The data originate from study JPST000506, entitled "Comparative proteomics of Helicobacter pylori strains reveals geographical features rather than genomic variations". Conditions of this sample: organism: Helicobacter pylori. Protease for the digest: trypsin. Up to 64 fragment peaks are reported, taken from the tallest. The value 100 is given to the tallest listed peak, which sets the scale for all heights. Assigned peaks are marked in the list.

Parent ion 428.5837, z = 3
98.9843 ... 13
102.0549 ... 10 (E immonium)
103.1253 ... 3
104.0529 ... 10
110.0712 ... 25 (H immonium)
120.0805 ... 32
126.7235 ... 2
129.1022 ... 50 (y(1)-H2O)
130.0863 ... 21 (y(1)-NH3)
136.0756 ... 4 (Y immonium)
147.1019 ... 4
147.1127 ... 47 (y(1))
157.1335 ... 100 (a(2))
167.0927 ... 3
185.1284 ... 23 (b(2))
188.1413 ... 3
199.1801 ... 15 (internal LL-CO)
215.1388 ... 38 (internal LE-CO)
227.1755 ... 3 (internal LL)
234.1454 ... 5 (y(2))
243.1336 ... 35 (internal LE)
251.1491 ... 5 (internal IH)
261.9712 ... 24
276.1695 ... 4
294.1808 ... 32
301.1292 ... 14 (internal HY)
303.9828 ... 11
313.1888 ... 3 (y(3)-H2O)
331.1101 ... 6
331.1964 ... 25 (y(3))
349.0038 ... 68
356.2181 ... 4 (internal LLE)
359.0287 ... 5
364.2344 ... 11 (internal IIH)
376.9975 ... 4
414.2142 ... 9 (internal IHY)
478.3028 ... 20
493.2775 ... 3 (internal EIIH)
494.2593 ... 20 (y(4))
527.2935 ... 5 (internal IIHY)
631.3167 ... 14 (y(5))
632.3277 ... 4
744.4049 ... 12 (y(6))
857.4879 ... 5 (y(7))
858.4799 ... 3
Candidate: ALLEIIHYPSK
Estimated confidence: 99%
Modified residues: none; Precursor error: +0.6 ppm; Share of listed intensity explained: 67%; Bond coverage: 8 of 10; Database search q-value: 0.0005; Source protein: Peptide deformylase (def, P56419); Residues: 2-12; Precursor neutral mass: 1282.729 Da; Order not fixed by the main ion series: A1-L2, L3-E4